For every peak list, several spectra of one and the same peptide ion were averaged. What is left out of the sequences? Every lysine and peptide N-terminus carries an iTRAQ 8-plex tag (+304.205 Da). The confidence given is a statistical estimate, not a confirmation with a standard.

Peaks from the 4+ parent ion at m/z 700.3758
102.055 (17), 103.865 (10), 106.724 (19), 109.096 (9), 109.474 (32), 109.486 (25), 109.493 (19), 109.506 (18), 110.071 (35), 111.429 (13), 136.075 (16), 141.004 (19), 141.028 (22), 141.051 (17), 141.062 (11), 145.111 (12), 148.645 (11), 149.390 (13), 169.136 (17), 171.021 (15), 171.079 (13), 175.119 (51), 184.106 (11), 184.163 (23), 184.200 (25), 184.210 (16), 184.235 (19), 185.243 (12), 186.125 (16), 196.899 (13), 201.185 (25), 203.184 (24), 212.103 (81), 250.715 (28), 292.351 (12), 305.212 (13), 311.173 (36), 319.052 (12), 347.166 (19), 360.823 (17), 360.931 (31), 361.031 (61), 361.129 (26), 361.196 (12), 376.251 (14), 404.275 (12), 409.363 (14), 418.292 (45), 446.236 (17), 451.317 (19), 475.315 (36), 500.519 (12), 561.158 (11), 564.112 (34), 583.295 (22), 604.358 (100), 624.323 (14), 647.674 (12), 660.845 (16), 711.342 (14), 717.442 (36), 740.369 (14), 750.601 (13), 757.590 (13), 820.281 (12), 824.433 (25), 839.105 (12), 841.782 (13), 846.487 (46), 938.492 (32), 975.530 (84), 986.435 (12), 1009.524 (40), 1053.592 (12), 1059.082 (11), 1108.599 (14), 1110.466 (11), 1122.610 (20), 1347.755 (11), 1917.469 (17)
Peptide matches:
- LGEIEEFILMPNVANLQHVGDR: 99%
Modifications: only the fixed ones
Calculated monoisotopic mass: 2797.4740 Da
Intensity explained: 39%
Residues whose order the peaks leave open: I8-N12, G20-D21
Fragment annotation:
102.055	imm. E
110.071	imm. H
175.119	y1+
305.212	intact tag
311.173	PNV internal
347.166	y3+
418.292	b1+
446.236	y4+
475.315	b2+
583.295	y5+
604.358	b3+
711.342	y6+
717.442	b4+
824.433	y7+
846.487	b5+
938.492	y8+
975.530	b6+
1009.524	y9+
1108.599	y10+
1122.610	b7+

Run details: The sample material stems from Arabidopsis thaliana. How were the ions fragmented? By HCD.